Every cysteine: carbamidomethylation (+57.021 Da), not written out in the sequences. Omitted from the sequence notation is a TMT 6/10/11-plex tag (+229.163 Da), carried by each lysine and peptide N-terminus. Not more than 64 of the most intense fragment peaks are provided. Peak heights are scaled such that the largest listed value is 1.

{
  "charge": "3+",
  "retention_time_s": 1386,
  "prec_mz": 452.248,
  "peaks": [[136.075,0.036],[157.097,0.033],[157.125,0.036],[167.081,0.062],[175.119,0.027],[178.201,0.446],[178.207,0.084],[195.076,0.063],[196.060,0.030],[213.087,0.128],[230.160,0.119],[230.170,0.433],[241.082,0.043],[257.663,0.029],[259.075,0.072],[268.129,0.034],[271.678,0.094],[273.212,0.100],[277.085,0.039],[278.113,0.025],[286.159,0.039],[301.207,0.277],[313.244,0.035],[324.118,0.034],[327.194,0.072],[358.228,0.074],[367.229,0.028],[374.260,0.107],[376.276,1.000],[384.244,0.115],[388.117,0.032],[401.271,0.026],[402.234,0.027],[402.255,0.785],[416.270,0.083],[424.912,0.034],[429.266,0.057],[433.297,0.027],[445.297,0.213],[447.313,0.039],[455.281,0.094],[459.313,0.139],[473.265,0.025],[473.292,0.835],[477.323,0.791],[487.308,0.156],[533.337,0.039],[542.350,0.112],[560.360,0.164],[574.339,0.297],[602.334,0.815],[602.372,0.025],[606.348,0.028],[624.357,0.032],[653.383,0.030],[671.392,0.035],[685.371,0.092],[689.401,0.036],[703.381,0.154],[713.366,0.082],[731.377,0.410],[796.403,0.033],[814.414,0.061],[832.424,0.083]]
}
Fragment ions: 376.276 y1 +K, 477.323 y2 +T, 624.357 y3 +M[Oxidation], 301.207 b1 +A, 402.255 b2 +T, 473.292 b3 +A, 602.334 b4 +E, 731.377 b5 +E, 459.313 y2-18, 230.160 y2-18^2, 560.360 y3-64, 606.348 y3-18, 689.401 y4-64, 384.244 b2-18, 455.281 b3-18, 713.366 b5-18, 814.414 b6-64, 273.212 a1, 374.260 a2, 445.297 a3, 574.339 a4, 703.381 a5, 259.075 internal-EM[Oxidation]-18, 277.085 internal-EM[Oxidation], 230.170 tag ion
Peptide: ATAEEM[Oxidation]TK (very high, 99%)
Chemical formula: C51[13C]8H101N11[15N]2O20S
Theoretical neutral mass: 1353.7216 Da
Matched intensity: 75%
Cleavages seen: 7 of 7
Species: Mus musculus
Neutral mass: 1353.722 Da

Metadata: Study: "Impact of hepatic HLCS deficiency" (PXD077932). In terms of species, the sample is from Mus musculus. Proteins were cut into peptides with trypsin. Fragment spectra were generated by HCD and measured on Orbitrap Fusion Lumos.